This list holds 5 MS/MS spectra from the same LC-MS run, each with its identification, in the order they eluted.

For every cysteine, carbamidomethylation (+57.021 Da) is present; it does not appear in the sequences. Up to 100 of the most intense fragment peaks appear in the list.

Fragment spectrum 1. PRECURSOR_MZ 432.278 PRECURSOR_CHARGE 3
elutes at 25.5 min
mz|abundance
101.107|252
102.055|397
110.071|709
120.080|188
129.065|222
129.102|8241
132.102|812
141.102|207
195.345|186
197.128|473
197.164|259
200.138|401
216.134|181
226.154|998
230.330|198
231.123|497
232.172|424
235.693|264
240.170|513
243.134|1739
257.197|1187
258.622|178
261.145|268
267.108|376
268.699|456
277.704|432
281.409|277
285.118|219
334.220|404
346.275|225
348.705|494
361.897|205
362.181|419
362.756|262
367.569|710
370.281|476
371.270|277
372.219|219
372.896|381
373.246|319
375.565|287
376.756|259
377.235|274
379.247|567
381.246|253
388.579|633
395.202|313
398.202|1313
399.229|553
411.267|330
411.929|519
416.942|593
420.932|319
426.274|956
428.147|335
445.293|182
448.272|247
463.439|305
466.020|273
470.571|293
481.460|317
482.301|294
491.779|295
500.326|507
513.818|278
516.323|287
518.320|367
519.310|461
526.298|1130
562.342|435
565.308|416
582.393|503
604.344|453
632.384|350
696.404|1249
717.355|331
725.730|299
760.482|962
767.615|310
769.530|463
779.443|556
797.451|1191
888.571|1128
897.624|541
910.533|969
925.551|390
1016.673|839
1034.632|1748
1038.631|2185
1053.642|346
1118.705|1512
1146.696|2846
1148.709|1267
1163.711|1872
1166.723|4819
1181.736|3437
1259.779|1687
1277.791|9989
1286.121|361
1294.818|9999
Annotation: y1 at 132.102, y2 at 261.145, y3 at 398.202, y4 at 526.298, y6 at 696.404, y6++ at 348.705, y7 at 797.451, y7++ at 399.229, y8 at 910.533, y9 at 1038.631, y10 at 1166.723, b2 at 257.197, b2++ at 129.102, b7 at 769.530, b8 at 897.624, y2-H2O at 243.134, y7-H2O at 779.443, y10-H2O at 1148.709, b2-NH3 at 240.170, b5-NH3 at 582.393, b7-NH3++ at 376.756, b9-H2O at 1016.673, b10-NH3 at 1146.696, a1 at 101.107, p-H2O+++ at 426.274, p at 1294.818, HE internal at 267.108, KKL internal at 370.281, IKH internal at 379.247, KHE internal at 395.202, immonium E at 102.055, immonium H at 110.071
Interpretation: KKKLTGIKHEL [0.99]
Bond coverage: 9 of 10
Protein: Cofilin-1 (CFL1, P23528)

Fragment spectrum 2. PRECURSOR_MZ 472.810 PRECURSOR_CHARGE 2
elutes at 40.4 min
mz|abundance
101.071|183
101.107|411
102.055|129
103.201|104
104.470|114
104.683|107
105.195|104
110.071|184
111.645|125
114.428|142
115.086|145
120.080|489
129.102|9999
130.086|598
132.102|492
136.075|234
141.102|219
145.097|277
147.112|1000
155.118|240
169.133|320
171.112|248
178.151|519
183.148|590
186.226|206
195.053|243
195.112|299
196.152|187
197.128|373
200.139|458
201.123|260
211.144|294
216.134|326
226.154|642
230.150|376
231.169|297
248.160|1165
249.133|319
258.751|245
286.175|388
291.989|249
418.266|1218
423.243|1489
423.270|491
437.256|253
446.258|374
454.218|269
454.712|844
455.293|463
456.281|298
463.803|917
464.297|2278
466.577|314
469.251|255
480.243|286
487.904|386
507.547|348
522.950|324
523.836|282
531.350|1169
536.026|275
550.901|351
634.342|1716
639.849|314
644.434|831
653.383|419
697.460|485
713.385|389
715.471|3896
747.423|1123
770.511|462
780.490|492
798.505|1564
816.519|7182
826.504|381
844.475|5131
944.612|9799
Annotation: y1 at 147.112, y2 at 248.160, y4 at 418.266, y5 at 531.350, y6 at 644.434, y7 at 715.471, y8 at 816.519, b2 at 230.150, b7 at 697.460, b8 at 798.505, y1-H2O at 129.102, y1-NH3 at 130.086, y4-NH3++ at 201.123, b8-H2O at 780.490, a1 at 101.107, a8 at 770.511, p-H2O++ at 463.803, p-NH3++ at 464.297, p at 944.612, TAL internal at 286.175
Interpretation: KTALLGLTK [0.99]
Bond coverage: 7 of 8
Protein: Dehydrogenase/reductase SDR family member 4 (DHRS4, Q9BTZ2)

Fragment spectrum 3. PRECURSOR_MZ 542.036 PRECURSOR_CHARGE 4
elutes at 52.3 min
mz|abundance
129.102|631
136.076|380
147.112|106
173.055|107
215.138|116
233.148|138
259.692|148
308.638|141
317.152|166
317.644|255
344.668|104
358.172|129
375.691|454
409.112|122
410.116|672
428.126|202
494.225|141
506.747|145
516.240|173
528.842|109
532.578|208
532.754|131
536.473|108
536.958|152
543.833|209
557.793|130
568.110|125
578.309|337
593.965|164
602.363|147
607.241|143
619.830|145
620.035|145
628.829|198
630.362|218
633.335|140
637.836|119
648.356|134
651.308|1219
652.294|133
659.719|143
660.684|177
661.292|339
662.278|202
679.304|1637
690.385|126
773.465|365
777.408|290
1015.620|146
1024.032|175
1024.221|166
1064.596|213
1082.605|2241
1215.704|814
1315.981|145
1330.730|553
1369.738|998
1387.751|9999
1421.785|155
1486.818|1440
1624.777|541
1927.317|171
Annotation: y2 at 233.148, y9 at 1015.620, y10++ at 543.833, y11 at 1215.704, y12 at 1330.730, y13 at 1387.751, y14 at 1486.818, y18+++ at 660.684, b5 at 516.240, b6 at 679.304, y2-H2O at 215.138, y13-H2O at 1369.738, b6-H2O at 661.292, b6-NH3 at 662.278, a6 at 651.308, GD internal at 173.055, KDSY internal at 494.225, immonium Y at 136.076
Interpretation: GQKDSYVGDEAQSKRGILTL [0.90]
Bond coverage: 9 of 19

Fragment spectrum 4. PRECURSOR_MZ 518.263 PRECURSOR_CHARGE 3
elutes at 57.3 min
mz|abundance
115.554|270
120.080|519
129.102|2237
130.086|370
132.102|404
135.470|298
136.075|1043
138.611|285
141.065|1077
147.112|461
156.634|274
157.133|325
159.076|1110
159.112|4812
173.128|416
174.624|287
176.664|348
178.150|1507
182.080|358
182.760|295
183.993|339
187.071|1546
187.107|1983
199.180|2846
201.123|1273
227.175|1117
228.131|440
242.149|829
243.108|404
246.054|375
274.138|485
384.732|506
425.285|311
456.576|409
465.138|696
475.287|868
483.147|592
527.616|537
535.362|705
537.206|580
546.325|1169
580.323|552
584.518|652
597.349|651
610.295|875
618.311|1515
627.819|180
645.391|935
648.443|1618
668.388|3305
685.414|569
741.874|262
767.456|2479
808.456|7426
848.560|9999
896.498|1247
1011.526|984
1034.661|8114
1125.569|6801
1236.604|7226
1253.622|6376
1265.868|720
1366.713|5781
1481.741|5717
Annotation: y4 at 597.349, y5 at 668.388, y6 at 767.456, y7 at 896.498, y8 at 1011.526, y9 at 1125.569, y10 at 1253.622, y11 at 1366.713, y12 at 1481.741, b2 at 187.071, y4-NH3 at 580.323, y10-NH3 at 1236.604, y10-H2O++ at 618.311, a2 at 159.076, LQ internal at 242.149, QN internal at 243.108, immonium F at 120.080
Interpretation: ADLQNDEVAFRKF [0.99]
Bond coverage: 9 of 12
Protein: Small ribosomal subunit protein eS1 (RPS3A, P61247)

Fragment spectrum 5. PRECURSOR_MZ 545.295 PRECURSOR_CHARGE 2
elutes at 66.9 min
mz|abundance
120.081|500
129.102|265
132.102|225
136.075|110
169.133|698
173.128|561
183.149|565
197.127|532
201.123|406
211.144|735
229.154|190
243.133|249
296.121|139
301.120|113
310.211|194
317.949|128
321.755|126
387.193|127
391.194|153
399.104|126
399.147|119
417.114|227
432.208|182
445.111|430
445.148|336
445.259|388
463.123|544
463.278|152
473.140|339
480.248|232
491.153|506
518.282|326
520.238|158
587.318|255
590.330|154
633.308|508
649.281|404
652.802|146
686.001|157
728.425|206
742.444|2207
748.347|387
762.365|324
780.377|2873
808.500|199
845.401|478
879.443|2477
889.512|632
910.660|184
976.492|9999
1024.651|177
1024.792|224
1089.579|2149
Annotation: y1 at 132.102, y4 at 518.282, y5 at 633.308, y6 at 780.377, y7 at 879.443, y8 at 976.492, b2 at 211.144, b3 at 310.211, y2-H2O at 243.133, y6-H2O at 762.365, a2 at 183.149, p at 1089.579, PV-CO internal at 169.133, PV internal at 197.127, FDK internal at 391.194, FDKE internal at 520.238, PVFDK internal at 587.318, immonium F at 120.081
Interpretation: LPVFDKEEL [0.99]
Bond coverage: 6 of 8
Protein: Branched-chain-amino-acid aminotransferase, cytosolic (BCAT1, P54687)

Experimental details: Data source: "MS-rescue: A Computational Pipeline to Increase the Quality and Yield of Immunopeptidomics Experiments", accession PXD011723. Source organism: Homo sapiens. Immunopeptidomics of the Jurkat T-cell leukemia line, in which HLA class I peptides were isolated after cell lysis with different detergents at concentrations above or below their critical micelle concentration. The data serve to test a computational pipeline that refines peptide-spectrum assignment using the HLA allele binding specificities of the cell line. No enzymatic digestion preceded the measurement of these peptides. Instrument for these spectra: Orbitrap Fusion Lumos.